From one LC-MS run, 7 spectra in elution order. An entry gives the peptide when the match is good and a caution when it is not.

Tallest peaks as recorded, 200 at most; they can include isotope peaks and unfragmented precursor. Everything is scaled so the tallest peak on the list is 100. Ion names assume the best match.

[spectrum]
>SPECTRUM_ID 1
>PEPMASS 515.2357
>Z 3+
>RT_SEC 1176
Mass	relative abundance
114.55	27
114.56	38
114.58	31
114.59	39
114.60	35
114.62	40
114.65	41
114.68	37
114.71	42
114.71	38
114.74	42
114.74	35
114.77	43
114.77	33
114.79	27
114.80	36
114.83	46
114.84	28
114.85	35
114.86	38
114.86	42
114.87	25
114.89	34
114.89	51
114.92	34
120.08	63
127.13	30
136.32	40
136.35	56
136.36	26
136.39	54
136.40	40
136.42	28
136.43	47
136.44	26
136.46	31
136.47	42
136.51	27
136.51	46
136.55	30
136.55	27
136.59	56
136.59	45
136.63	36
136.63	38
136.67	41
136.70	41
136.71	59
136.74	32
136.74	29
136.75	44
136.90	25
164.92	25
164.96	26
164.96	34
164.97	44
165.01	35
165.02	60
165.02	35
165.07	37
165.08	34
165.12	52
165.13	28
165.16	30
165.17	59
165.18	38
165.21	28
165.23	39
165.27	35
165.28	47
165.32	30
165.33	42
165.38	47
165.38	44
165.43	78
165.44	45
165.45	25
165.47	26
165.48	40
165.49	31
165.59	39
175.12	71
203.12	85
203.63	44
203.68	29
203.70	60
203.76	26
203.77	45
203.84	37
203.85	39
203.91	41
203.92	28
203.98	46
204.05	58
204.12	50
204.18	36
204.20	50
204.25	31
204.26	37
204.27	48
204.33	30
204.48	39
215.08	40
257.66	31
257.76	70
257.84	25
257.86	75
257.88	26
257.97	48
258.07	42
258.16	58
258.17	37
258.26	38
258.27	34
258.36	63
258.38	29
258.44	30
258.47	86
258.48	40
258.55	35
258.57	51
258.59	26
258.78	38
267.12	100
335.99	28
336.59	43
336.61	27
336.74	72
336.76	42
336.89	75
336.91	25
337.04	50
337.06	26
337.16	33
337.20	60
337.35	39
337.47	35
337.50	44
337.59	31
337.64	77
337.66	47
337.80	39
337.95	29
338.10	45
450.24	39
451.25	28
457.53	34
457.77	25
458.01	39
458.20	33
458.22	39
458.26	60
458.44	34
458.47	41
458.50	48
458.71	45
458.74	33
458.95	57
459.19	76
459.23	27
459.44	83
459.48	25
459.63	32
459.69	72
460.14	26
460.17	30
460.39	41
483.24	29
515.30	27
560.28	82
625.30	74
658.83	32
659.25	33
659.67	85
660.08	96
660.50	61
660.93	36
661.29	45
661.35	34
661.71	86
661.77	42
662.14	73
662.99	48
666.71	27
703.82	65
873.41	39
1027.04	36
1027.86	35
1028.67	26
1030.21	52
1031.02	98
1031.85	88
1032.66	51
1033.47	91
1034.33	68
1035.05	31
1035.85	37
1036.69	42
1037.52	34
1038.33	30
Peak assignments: nothing assigned
Proposed peptide: no peptide assigned

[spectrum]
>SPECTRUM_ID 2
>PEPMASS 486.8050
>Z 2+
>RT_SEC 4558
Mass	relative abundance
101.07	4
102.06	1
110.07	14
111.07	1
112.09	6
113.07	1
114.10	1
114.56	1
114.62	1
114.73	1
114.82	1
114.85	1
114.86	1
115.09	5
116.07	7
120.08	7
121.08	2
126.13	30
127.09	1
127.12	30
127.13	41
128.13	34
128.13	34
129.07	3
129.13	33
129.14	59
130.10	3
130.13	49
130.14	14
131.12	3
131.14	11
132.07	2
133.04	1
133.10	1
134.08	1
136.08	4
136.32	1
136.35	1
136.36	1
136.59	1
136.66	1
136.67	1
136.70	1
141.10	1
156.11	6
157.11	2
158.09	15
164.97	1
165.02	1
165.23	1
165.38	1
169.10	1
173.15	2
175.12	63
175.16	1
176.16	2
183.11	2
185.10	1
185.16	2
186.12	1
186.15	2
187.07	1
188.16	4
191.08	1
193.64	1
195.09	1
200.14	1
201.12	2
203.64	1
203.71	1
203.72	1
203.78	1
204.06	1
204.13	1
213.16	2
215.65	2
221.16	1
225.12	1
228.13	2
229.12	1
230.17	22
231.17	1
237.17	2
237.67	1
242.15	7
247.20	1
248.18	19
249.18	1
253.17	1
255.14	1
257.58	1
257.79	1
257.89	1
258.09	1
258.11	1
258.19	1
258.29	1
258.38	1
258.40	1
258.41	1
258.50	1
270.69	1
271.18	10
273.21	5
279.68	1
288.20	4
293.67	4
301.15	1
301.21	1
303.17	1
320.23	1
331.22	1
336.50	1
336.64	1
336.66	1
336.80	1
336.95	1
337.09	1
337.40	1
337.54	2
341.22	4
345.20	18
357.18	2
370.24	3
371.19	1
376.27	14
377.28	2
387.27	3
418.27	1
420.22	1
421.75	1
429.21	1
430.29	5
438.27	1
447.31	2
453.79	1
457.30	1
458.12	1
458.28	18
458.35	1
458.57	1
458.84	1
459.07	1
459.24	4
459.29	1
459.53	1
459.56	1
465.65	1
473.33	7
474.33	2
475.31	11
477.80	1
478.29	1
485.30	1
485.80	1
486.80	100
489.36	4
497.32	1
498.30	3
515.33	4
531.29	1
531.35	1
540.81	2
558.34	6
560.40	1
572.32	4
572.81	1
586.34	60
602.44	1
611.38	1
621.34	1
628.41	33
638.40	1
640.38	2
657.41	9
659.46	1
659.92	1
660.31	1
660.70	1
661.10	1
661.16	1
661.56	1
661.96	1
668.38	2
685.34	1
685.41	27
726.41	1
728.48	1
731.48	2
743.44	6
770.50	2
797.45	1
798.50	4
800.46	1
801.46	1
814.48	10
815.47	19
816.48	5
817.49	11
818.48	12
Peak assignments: nothing assigned
Proposed peptide: no peptide assigned

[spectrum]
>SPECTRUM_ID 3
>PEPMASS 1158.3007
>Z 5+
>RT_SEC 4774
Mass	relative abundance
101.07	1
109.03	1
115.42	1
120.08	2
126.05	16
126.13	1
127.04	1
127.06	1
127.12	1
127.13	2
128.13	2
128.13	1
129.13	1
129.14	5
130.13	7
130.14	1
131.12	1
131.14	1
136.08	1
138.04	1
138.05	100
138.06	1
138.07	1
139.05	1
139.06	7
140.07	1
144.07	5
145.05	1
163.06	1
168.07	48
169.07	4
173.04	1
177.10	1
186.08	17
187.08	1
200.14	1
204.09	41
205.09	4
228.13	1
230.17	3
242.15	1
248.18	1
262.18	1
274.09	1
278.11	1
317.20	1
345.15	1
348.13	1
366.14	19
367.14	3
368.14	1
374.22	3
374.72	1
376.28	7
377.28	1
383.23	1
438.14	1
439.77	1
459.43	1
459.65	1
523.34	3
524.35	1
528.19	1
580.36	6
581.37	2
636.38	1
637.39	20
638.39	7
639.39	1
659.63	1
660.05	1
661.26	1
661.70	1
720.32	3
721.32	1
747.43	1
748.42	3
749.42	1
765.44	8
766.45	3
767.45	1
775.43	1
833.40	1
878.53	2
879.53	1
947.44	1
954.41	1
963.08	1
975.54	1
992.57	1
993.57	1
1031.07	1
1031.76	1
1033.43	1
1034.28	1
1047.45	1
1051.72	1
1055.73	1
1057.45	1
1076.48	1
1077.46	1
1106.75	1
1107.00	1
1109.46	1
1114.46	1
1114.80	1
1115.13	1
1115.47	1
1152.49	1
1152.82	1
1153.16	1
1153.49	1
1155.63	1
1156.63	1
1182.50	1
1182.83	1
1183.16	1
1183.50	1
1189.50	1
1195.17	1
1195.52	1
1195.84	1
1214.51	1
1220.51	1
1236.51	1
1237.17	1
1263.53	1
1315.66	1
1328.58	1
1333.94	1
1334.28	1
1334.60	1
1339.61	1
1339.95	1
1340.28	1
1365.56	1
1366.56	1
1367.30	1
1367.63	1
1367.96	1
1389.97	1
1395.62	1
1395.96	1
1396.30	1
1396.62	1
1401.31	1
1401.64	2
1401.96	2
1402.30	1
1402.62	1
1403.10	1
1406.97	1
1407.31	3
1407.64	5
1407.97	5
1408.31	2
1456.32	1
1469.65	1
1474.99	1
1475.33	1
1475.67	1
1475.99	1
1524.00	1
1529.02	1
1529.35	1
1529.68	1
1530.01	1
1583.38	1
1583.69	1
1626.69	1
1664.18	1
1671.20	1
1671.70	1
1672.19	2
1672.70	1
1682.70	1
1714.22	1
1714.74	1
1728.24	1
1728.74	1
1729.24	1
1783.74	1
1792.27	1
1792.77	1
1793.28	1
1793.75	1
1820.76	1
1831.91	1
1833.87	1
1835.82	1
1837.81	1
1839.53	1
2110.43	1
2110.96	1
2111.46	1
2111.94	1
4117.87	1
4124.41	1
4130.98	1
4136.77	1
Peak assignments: nothing assigned
Proposed peptide: not identified

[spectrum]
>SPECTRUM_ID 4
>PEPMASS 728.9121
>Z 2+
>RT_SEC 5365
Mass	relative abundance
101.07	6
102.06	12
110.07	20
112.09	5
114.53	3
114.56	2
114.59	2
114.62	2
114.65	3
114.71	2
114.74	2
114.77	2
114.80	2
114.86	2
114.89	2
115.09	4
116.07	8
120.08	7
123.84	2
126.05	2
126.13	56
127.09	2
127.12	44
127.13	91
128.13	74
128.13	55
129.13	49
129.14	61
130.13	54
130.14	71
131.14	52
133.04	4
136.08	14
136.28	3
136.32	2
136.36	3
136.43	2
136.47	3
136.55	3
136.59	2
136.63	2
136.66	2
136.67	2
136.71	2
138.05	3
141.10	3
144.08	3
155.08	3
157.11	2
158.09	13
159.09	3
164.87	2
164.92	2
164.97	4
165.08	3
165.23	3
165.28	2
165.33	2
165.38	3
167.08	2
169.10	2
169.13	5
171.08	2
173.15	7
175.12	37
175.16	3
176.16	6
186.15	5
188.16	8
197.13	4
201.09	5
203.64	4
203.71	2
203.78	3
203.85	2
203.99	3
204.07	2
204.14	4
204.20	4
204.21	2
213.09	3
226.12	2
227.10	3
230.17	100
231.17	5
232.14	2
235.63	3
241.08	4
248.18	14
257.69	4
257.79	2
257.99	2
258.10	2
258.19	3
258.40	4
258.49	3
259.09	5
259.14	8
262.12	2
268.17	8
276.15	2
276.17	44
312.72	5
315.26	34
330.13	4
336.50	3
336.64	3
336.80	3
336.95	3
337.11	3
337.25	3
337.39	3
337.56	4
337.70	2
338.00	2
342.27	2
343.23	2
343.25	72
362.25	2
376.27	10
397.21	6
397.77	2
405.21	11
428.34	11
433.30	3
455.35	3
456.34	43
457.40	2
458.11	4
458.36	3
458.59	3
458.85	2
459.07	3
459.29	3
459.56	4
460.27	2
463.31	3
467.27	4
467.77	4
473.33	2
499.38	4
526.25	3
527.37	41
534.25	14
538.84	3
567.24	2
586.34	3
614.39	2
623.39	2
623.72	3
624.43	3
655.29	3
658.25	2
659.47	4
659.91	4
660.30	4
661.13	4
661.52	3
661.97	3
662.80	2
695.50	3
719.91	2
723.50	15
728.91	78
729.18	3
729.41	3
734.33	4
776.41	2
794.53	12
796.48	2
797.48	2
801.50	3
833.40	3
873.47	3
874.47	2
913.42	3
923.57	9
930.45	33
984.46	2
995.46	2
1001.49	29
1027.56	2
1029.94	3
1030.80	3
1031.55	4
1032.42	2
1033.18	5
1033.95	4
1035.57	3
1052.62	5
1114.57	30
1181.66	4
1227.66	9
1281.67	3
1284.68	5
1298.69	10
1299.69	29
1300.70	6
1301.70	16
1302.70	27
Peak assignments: nothing assigned
Proposed peptide: none found

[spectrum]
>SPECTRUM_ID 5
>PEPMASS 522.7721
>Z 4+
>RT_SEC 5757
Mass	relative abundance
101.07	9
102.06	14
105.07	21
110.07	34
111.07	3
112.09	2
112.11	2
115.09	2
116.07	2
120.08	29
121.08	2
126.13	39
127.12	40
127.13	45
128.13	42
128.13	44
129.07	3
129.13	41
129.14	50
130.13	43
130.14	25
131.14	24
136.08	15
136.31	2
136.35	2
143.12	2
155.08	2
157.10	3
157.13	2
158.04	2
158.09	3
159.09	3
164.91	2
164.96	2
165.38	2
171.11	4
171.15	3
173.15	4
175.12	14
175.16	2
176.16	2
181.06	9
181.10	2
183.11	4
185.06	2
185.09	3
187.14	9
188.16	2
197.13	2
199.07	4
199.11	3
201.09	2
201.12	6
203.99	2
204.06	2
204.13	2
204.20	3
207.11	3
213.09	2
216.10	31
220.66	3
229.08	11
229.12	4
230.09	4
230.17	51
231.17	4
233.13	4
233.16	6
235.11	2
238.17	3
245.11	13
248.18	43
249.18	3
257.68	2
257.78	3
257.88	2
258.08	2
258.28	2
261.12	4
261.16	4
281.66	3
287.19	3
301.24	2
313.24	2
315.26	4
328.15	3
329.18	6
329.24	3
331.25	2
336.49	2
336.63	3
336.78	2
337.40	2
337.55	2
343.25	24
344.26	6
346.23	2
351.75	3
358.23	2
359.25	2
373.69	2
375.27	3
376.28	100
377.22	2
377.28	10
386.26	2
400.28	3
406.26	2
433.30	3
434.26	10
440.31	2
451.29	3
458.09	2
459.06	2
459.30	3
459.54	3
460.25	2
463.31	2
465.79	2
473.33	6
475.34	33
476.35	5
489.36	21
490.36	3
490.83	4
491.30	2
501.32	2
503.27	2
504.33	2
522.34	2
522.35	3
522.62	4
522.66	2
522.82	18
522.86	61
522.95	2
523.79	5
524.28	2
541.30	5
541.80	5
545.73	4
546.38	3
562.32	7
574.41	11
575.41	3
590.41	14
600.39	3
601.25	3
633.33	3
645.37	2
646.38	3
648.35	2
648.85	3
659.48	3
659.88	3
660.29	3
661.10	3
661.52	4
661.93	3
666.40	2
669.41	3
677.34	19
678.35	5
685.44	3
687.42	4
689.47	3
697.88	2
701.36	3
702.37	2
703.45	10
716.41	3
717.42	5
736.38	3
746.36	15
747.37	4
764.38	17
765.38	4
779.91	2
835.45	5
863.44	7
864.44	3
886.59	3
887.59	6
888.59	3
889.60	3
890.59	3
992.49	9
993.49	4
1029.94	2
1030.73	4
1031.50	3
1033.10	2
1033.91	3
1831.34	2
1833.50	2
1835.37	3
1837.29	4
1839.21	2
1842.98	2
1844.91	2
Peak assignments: nothing assigned
Proposed peptide: none found

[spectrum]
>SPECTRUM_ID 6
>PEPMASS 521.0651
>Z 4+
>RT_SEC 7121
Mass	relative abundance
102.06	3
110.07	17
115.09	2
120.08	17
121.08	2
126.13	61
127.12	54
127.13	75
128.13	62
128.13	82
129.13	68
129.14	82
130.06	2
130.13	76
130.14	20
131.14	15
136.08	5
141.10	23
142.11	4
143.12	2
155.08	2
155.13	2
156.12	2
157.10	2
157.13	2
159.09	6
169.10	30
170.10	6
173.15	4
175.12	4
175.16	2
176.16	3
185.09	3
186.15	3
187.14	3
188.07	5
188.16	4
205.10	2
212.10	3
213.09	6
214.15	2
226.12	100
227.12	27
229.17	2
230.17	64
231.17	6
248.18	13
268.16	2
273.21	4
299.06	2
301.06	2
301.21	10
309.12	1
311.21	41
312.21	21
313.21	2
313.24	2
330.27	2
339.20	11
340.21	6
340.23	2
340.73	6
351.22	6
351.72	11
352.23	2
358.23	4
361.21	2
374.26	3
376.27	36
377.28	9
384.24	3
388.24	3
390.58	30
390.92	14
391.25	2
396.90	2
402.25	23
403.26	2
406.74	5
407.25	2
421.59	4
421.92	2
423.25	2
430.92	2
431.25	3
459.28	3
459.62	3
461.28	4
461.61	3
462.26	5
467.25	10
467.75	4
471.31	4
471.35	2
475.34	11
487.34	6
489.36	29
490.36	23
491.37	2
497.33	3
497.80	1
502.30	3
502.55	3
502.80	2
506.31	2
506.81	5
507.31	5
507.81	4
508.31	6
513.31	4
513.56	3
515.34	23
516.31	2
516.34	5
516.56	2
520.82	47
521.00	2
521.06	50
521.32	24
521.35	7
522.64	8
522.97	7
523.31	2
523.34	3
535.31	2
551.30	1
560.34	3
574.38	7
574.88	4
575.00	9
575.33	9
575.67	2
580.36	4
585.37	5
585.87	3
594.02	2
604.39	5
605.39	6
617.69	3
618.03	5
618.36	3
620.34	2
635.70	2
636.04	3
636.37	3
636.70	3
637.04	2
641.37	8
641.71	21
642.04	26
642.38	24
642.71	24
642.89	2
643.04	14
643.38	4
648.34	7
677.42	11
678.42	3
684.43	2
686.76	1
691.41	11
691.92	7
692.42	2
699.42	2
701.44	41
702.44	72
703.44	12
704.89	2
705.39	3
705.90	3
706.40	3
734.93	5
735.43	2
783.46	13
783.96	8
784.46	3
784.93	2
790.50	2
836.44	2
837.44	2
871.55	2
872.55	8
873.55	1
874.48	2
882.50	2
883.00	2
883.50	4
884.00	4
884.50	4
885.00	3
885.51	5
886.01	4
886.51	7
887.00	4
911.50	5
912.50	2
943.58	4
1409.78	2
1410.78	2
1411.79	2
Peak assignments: nothing assigned
Proposed peptide: no reliable match

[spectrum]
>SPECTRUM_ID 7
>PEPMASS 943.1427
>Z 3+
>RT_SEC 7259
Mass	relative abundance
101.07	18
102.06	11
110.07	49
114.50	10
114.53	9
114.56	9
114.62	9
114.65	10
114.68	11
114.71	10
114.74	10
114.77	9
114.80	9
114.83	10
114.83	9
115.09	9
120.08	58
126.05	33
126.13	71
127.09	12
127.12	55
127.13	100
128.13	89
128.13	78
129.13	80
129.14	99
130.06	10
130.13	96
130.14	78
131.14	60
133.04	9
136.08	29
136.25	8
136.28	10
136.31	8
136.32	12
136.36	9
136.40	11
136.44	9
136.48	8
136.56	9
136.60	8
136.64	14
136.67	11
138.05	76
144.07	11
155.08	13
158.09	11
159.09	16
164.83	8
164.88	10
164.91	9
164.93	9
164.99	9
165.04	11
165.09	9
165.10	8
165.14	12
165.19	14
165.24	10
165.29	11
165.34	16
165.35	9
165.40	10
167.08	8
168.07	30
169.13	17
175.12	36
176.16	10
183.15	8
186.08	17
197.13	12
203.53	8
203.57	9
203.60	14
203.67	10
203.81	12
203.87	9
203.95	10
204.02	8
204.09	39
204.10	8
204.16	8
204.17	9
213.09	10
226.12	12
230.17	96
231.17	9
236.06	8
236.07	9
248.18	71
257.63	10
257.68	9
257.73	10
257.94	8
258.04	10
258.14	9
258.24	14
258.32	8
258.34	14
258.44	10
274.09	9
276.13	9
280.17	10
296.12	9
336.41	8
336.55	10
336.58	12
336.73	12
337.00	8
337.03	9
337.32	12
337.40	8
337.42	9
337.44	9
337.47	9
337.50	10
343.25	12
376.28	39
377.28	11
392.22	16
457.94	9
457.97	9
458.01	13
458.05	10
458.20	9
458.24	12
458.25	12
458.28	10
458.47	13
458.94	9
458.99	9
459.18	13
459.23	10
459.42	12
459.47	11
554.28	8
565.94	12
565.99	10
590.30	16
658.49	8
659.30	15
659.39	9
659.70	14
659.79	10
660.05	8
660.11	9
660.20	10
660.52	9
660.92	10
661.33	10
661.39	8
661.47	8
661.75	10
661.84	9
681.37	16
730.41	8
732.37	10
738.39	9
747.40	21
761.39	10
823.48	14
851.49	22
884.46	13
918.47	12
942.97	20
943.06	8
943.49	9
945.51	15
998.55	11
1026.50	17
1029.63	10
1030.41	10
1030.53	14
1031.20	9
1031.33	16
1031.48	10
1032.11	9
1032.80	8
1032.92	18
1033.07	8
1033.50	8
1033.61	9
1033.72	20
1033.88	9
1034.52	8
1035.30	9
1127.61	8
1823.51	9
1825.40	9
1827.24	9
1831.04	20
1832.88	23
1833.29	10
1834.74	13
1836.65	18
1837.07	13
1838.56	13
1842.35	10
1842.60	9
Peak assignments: nothing assigned
Proposed peptide: no confident match

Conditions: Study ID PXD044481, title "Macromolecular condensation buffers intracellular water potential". Source organism: Mus musculus. Sample details: material: primary lung fibroblasts; tmt channels: control, hypoosmotic, hyperosmotic, low temperature, high temperature (duplicates) mixed in one run. Digestion enzyme: trypsin. Instrument used: Q Exactive. Fragmentation used: HCD.